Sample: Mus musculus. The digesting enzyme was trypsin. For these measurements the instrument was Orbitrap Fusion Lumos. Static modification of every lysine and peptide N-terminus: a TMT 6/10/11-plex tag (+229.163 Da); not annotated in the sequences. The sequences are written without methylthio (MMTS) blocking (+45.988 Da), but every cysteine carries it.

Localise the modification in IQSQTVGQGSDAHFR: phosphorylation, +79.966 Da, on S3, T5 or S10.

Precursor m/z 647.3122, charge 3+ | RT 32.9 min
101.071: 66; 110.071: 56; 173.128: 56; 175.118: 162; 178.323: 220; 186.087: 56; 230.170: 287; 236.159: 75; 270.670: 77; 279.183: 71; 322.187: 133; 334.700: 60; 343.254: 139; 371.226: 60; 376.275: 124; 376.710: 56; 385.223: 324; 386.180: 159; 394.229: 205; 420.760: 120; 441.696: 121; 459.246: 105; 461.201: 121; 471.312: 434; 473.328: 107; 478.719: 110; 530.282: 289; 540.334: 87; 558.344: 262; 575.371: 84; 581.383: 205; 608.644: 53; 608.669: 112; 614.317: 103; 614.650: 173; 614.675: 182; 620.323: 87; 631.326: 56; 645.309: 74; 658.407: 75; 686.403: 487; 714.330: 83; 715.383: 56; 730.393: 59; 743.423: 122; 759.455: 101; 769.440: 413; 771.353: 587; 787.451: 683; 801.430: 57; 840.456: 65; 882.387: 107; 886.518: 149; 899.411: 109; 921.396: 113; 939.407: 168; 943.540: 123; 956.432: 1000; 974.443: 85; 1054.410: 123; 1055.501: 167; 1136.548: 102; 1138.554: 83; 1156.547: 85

The modification is assigned to S10: IQSQTVGQGS(+79.97)DAHFR. Take b5+ at 787.451, b6+ at 886.518 and b7+ at 943.540: this evidence fits S10 and not T5. b3+ at 558.344, b4+ at 686.403 and b5+ at 787.451 can be matched with the modification on S10, but not with it on S3.

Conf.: 0.99
Ion assignments: 175.12 y1+ | 322.19 y2+ | 459.25 y3+ | 530.28 y4+ | 645.31 y5+ | 1054.41 y9+ | 343.25 b1+ | 471.31 b2+ | 558.34 b3+ | 686.40 b4+ | 787.45 b5+ | 886.52 b6+ | 943.54 b7+ | 714.33 y6-H3PO4+ | 771.35 y7-H3PO4+ | 386.18 y7-H3PO4++ | 899.41 y8-H3PO4+ | 956.43 y9-H3PO4+ | 478.72 y9-H3PO4++ | 1055.50 y10-H3PO4+ | 1156.55 y11-H3PO4+ | 540.33 b3-H2O+ | 769.44 b5-H2O+ | 658.41 a4+ | 759.46 a5+ | 614.65 prec-H3PO4+++ | 186.09 internal-GQ | 101.07 Imm-Q | 110.07 Imm-H | 230.17 cleaved tag